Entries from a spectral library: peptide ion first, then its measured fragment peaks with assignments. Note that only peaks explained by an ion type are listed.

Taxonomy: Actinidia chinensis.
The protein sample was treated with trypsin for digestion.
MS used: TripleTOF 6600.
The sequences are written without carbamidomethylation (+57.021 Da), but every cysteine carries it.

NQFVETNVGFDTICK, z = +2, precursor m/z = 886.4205
(1283.599 1.00) "y(11)", (840.390 0.62) "y(7)", (1382.653 0.56) "y(12)", (390.179 0.54) "b(3)", (243.109 0.40) "b(2)", (1154.548 0.33) "y(10)"
(939.462 0.32) "y(8)", (1053.492 0.28) "y(9)", (307.143 0.21) "y(2)", (618.286 0.16) "b(5)", (489.237 0.14) "b(4)", (226.084 0.14) "b(2)-NH3"
(636.309 0.14) "y(5)", (915.410 0.14) "b(8)-NH3", (932.448 0.14) "b(8)", (1265.579 0.12) "y(11)-H2O", (521.281 0.09) "y(4)", (472.214 0.09) "b(4)-NH3"
(120.080 0.07) "F immonium", (601.254 0.07) "b(5)-NH3", (216.096 0.05) "int TN", (372.159 0.05) "b(3)-H2O", (373.156 0.05) "b(3)-NH3", (420.227 0.05) "y(3)"
(1364.670 0.05) "y(12)-H2O"
Confidence: 99%